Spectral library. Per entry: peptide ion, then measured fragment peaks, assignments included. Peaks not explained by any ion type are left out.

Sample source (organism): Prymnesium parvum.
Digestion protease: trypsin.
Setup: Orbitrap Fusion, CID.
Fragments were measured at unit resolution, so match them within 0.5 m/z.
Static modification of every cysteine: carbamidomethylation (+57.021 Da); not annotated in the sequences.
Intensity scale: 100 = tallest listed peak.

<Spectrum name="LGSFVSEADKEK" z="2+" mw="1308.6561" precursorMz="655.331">
<mz_array>240.07 258.12 276.19 386.25 387.20 404.28 405.27 476.29 486.24 487.34 504.38 505.37 519.29 526.76 570.29 572.43 590.30 591.16 598.76 646.36 719.40 791.36 806.47 807.42 887.46 905.54 1052.62 1053.58 1145.56 1163.56 1164.59</mz_array>
<intensity_array>7.2 8.6 8.3 8.3 14.0 29.1 9.3 15.5 14.7 3.0 15.5 3.0 14.1 15.2 21.5 4.0 23.6 11.5 16.6 45.7 12.8 2.8 100.0 33.4 4.7 52.0 10.0 5.6 3.6 19.6 9.6</intensity_array>
<ion>"b3-H2O" "b3" "y2" "y3-H2O" "b4-H2O or y3-NH3" "y3" "b4" "a5" "b5-H2O" "b5-H2O iso1" "b5" "b5 iso1" "y4" "y9 2+" "y10 2+" "y5-H2O" "y5" "y5 iso1" "y11 2+" "precursor-H2O 2+" "y6" "b8" "y7" "y7 iso1" "y8-H2O" "y8" "y9" "y9 iso1" "b11-H2O" "b11" "b11 iso1"</ion>
</Spectrum>
Reliability: firm

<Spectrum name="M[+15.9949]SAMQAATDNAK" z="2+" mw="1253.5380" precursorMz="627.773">
<mz_array>207.10 218.18 235.11 278.15 288.15 306.07 315.21 332.21 409.16 419.07 437.17 438.14 447.24 547.21 548.29 549.25 565.23 566.28 601.24 602.19 618.21 618.74 619.36 620.38 636.28 689.30 690.36 691.35 707.28 708.24 790.26 801.40 802.41 808.39 809.38 818.44 923.38 949.51 950.43 1020.52 1021.57 1037.38 1038.42 1089.49 1107.49 1108.48</mz_array>
<intensity_array>2.8 2.8 23.5 3.6 4.3 31.2 2.1 8.3 5.0 3.9 21.2 3.4 20.3 5.5 36.1 6.1 22.4 4.0 4.5 2.3 6.2 61.0 100.0 11.6 4.4 4.1 55.7 15.1 11.0 3.3 2.9 9.1 2.6 11.5 3.6 40.0 5.8 41.2 19.8 20.6 9.9 2.5 1.8 2.5 2.7 5.8</intensity_array>
<ion>"a2" "y2" "b2" "a3" "b3-H2O" "b3" "y3-NH3" "y3" "a4" "b4-H2O" "b4" "b4 iso1" "y4" "b5-H2O" "y5" "y5 iso1" "b5" "b5 iso1" "y6-H2O" "y6-H2O iso1" "b6-H2O" "precursor-H2O 2+" "y6" "y6 iso1" "b6" "b7-H2O" "y7" "y7 iso1" "b7" "b7 iso1" "b8-H2O" "y8-NH3" "y8-NH3 iso1" "b8" "b8 iso1" "y8" "b9" "y9" "y9 iso1" "y10" "y10 iso1" "b10" "b10 iso1" "y11-H2O" "y11" "b11"</ion>
</Spectrum>
Reliability: firm

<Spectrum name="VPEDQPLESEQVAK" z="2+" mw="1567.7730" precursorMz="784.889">
<mz_array>326.22 428.32 441.25 445.24 541.33 569.19 570.20 574.32 661.30 735.38 751.39 762.34 775.86 790.37 791.35 890.39 908.38 1000.60 1001.44 1128.63 1129.74 1243.61 1244.56 1252.61 1351.56 1372.68 1422.83</mz_array>
<intensity_array>8.7 5.2 12.2 3.7 9.5 33.8 5.3 8.2 19.8 50.6 5.2 5.4 33.3 8.0 4.3 5.4 6.9 100.0 34.8 17.7 12.1 11.6 5.2 6.9 8.4 5.2 6.0</intensity_array>
<ion>"b3" "y4-NH3" "b4" "y4" "a5" "b5" "b5 iso1" "y5" "y6" "y13 2+" "a7" "b7-NH3" "precursor-H2O 2+" "y7" "y7 iso1" "b8-H2O" "b8" "y9" "y9 iso1" "y10" "y10 iso1" "y11" "y11 iso1" "b11" "b12" "y12" "b13"</ion>
</Spectrum>
Reliability: firm

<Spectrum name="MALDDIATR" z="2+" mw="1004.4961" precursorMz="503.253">
<mz_array>175.08 203.13 276.19 316.19 347.21 402.23 431.17 460.22 461.24 494.72 546.25 575.34 576.24 641.40 659.29 690.34 691.26 730.34 803.50 804.50 874.54</mz_array>
<intensity_array>25.4 46.2 13.8 28.0 24.0 11.7 17.2 18.0 6.3 44.6 11.3 21.1 9.1 5.5 11.6 55.7 17.9 4.5 100.0 44.8 16.7</intensity_array>
<ion>"y1 or a2" "b2" "y2" "b3" "y3" "y7 2+" "b4" "y4" "y4 iso1" "precursor-H2O 2+" "b5" "y5" "y5 iso1" "b6-H2O" "b6" "y6" "y6 iso1" "b7" "y7" "y7 iso1" "y8"</ion>
</Spectrum>
Reliability: firm

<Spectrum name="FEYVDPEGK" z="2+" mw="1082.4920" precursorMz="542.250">
<mz_array>186.16 204.16 249.14 277.11 404.22 430.26 440.21 511.29 533.29 644.37 654.30 807.41 808.27 880.43 936.48</mz_array>
<intensity_array>9.3 4.7 31.3 50.0 3.4 27.8 19.2 4.3 15.3 22.7 12.2 100.0 1.9 2.4 3.5</intensity_array>
<ion>"y2-H2O" "y2" "a2" "b2" "y7 2+" "y4" "b3" "a4" "precursor-H2O 2+" "y6" "b5" "y7" "y7 iso1" "b7" "y8"</ion>
</Spectrum>
Reliability: firm

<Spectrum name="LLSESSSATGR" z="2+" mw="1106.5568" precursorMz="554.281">
<mz_array>175.07 199.16 227.20 232.16 333.27 404.23 425.21 443.24 491.24 530.32 545.32 578.30 617.29 665.36 686.38 775.39 777.35 794.40 881.37</mz_array>
<intensity_array>4.0 28.3 25.3 6.0 14.3 11.6 9.7 10.6 10.4 4.1 100.0 17.2 4.0 27.9 4.2 4.4 4.2 9.6 97.3</intensity_array>
<ion>"y1" "a2" "b2" "y2" "y3" "y4" "b4-H2O" "b4" "y5" "b5" "precursor-H2O 2+" "y6" "b6" "y7" "b7-H2O" "b8" "y8-NH3" "y8" "y9"</ion>
</Spectrum>
Reliability: firm